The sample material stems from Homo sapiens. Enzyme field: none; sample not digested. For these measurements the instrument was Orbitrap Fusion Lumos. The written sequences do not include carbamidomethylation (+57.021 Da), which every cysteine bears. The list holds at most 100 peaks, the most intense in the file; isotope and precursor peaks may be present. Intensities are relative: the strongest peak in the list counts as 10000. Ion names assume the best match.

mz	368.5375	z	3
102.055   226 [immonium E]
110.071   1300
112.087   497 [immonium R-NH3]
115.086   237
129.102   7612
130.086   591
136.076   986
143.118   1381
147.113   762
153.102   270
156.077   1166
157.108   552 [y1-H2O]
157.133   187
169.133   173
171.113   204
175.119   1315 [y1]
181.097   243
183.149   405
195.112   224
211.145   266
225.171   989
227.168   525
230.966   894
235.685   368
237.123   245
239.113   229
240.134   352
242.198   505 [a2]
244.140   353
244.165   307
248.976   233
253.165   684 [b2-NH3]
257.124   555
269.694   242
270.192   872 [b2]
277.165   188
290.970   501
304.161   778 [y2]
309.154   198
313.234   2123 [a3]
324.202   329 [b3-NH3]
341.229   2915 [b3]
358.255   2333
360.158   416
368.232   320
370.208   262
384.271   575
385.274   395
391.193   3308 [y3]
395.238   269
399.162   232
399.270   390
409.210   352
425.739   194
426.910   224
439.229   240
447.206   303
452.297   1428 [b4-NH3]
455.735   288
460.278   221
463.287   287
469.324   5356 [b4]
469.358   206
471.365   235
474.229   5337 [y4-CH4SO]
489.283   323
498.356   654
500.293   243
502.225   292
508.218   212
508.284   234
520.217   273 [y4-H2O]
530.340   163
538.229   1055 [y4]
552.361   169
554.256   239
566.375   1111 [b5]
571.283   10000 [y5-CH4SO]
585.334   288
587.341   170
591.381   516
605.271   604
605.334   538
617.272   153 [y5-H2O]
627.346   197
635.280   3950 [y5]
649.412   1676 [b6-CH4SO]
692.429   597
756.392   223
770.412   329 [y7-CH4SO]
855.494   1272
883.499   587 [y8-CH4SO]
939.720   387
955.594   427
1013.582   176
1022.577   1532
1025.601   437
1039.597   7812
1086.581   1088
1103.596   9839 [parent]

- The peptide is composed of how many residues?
  It contains 9 residues.

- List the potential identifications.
  RLAKPM(ox)SER
Match confidence: 99%